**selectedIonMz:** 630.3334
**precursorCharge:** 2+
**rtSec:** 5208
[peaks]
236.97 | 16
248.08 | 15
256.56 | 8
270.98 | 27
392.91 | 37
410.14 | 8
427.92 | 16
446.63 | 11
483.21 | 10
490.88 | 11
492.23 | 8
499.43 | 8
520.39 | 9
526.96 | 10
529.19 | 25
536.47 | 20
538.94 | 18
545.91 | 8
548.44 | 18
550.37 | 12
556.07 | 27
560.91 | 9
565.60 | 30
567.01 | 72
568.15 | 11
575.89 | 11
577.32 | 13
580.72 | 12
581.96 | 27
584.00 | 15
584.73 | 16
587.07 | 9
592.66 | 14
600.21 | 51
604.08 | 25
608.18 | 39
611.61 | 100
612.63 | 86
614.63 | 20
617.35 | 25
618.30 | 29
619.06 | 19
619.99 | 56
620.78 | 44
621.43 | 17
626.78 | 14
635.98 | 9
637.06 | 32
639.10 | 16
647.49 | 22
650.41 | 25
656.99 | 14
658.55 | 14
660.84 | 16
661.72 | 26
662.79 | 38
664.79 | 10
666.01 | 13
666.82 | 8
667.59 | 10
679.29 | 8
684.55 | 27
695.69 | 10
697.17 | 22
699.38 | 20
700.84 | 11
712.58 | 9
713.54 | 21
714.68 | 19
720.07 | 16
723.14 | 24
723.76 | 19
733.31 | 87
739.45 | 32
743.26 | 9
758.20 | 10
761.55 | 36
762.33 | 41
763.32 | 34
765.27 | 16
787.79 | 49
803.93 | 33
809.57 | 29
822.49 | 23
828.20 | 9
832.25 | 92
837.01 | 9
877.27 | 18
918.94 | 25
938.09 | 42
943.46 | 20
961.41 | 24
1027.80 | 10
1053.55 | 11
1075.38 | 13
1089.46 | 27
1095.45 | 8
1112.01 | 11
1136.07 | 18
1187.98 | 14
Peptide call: GLGAEVIC(+71.04)EGLK
Conf.: 90%
Also possible: n/a
PTMs: propionamide on C8
Calculated monoisotopic mass: 1258.6591 Da
Backbone bonds with an ion: 6 of 11
Identified fragments:
832.25: y7
733.31: y6
619.99: y5
1089.46: y10
961.41: y8
943.46: b9
621.43: p-H2O++
410.14: b5-H2O
1095.45: b11-H2O

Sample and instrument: The sample was taken from Desulfovibrio falkowii. Experimental condition: strain: G11 (DSM 7057); material: cells; medium: heterotrophic (acetate/H2/CO2/sulphate); time: late exponential phase. Enzyme: trypsin. Fragment spectra were generated by CID and measured on LTQ Orbitrap. Expect fragment mass errors of up to 0.5 m/z.